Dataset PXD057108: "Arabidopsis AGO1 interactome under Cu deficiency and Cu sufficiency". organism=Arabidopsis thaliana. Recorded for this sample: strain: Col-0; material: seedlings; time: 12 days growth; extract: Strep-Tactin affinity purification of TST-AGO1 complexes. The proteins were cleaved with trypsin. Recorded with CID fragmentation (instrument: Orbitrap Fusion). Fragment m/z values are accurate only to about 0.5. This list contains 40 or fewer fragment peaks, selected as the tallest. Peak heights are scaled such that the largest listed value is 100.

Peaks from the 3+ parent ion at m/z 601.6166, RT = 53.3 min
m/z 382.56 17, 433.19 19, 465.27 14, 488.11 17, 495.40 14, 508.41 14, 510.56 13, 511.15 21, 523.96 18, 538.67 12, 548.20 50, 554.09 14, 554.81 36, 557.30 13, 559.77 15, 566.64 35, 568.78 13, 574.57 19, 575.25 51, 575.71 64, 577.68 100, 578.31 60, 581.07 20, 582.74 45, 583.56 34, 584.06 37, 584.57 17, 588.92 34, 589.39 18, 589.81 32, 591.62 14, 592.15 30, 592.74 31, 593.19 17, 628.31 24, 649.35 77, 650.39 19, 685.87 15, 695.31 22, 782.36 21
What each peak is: y4 (433.19) | y8^2 (465.27) | y5 (548.20) | b9^2 (554.81) | y10^2 (577.68) | b10^2 (628.31) | b5 (649.35) | b5 iso1 (650.39) | b11^2 (685.87) | y6 (695.31) | y7 (782.36)
Candidates:
  KDYEIPQFSFDGSNR (highly likely)
Modifications: none | Theoretical neutral mass: 1801.8271 Da | Precursor mass error: +0.5 ppm | Bonds covered: 6 of 14 | Observed mass: 1801.828 Da | Stretches of unproven order: K1-I5, P6-Q7, G12-R15